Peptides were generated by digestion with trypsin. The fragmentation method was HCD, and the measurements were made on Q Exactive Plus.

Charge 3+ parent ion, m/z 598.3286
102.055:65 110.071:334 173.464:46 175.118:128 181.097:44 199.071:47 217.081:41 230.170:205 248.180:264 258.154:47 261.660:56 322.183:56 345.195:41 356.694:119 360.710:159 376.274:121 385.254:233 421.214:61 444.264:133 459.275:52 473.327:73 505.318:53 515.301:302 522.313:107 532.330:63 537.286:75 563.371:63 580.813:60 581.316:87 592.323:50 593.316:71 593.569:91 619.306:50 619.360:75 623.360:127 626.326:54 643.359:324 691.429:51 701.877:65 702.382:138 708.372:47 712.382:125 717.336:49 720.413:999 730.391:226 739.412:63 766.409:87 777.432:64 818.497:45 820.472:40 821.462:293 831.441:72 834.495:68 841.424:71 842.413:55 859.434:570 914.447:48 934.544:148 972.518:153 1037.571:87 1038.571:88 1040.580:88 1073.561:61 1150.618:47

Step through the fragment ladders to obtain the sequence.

Converting the precursor at m/z 598.3286 (3+) to neutral mass gives 1791.964 Da.

Series: y; read from: C-terminus; start: water plus a proton (19.018):
y1 175.118: +156.100 = R
y3 385.254: +210.136 = a gap consistent with L/I + P
y4 522.313: +137.059 = H
y5 623.360: +101.047 = T
y6 720.413: +97.053 = P
y7 821.462: +101.049 = T
y8 934.544: +113.082 = L/I
y10 1150.618: +216.074 = a gap consistent with D + T, or E + S
Delta (MH+ - last y): 642.35 = a gap that this step does not resolve

b series read N-terminus first; origin at a proton (1.007):
b1 345.195: +344.188 = D with the terminal +229.16
b2 444.264: +99.069 = V
b3 515.301: +71.037 = A
b4 643.359: +128.058 = Q
b5 730.391: +87.032 = S
b6 859.434: +129.043 = E
b7 972.518: +113.084 = L/I
b8 1073.561: +101.043 = T

Combined: (+229.16)-DVAQSELTPTH<210.136>R. These steps give only the mass of each gap. Mass does not tell L from I, so L stands for either.

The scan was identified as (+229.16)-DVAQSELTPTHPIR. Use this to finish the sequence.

- PI: calculated 210.137, observed 210.136
Total: 1791.968 Da calculated, 1791.964 Da from the precursor.

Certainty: 99%
Assigned peaks: 102.055 -> immonium E, 110.071 -> immonium H, 175.118 -> y1, 199.071 -> int SE-H2O, 217.081 -> int SE, 230.170 -> intact tag, 261.660 -> y4++, 345.195 -> b1, 360.710 -> y6++, 385.254 -> y3, 444.264 -> b2, 515.301 -> b3, 522.313 -> y4, 592.323 -> precursor-H2O+++, 623.360 -> y5, 626.326 -> b4-NH3, 643.359 -> b4, 712.382 -> b5-H2O, 720.413 -> y6, 730.391 -> b5, 821.462 -> y7, 831.441 -> a6, 841.424 -> b6-H2O, 842.413 -> b6-NH3, 859.434 -> b6, 934.544 -> y8, 972.518 -> b7, 1073.561 -> b8, 1150.618 -> y10